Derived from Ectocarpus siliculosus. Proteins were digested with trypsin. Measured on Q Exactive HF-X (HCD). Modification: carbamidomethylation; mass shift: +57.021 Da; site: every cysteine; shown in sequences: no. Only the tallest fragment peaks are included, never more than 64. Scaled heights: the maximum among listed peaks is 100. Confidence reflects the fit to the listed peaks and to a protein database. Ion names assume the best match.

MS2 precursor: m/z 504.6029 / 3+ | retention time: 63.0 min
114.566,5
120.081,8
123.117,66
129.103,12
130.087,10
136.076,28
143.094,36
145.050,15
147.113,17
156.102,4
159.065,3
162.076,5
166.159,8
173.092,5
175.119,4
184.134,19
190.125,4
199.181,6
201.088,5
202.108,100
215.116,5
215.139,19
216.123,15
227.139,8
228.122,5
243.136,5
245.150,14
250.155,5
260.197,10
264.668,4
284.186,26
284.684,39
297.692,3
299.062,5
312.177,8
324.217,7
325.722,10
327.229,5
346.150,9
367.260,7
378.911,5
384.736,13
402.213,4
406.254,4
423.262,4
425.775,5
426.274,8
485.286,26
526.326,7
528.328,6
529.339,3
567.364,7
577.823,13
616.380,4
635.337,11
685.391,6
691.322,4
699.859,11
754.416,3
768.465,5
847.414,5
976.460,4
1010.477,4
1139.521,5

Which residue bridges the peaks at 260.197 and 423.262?
Here the gap is 163.065, a match for tyrosine (Y) with its residue mass of 163.063.

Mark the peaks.
y1 +K (147.113); y2 +L (260.197); y3 +Y (423.262); y6 +PYA (754.416); y9++ +MRI (577.823); y10++ +D (635.337); y11++ +E (699.859); b2 +LE (243.136); y1-H2O (129.103); y1-NH3 (130.087); a2 (215.139); imm(Y) (136.076)

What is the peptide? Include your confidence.
LEDMRIPYAYLK
Est. probability: 0.99

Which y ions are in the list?
y1, y2, y3, y6, y9, y10 and y11.

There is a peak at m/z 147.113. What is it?
The ion at m/z 147.113 is y1, corresponding to the last residue (K), charge 1+.

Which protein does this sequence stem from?
Ribulose bisphosphate carboxylase large chain (rbcL, P24313), residues 139 to 150.

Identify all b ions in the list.
b2.